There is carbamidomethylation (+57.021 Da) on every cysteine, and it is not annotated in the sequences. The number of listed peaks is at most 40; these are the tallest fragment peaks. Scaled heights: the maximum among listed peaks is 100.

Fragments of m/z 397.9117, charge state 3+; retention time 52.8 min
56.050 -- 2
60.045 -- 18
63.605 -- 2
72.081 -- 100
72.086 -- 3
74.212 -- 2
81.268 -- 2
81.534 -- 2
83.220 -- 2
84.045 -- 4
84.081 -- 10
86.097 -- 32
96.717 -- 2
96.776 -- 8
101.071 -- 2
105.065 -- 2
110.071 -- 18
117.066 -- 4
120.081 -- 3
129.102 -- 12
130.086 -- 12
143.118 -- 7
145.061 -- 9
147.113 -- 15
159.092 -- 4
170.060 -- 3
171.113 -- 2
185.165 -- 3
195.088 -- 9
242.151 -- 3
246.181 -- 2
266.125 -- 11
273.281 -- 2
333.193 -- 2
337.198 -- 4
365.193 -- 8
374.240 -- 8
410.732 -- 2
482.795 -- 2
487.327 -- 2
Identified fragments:
y1 +K: 147.113
y2 +V: 246.181
y4 +GA: 374.240
y5 +I: 487.327
b2 +VA: 171.113
b4 +GH: 365.193
y1-H2O: 129.102
y1-NH3: 130.086
a2: 143.118
a4: 337.198
int GH: 195.088
int LQ: 242.151
int AGH: 266.125
immonium V: 72.081
immonium Q-NH3: 84.045
immonium K-NH3: 84.081
immonium L/I: 86.097
immonium Q: 101.071
immonium H: 110.071
Interpretation: VAGHVLQIGAVK (very high)
Formula: C54H94N16O14 | Mass error: -0.2 ppm | Bond coverage: 6 of 11 | Source protein: Chorismate synthase (aroC, P31104) | Protein positions: 159-170 | Neutral mass: 1190.713 Da | Residues whose order the peaks leave open: V1-A2, G3-H4, V5-Q7, G9-A10

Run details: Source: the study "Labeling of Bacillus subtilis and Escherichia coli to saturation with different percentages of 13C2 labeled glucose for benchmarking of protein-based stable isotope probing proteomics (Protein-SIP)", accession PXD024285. Species listed for the study: Escherichia coli and Bacillus subtilis subsp. subtilis 6051-HGW. enzyme=trypsin. Acquisition: HCD on Q Exactive Plus.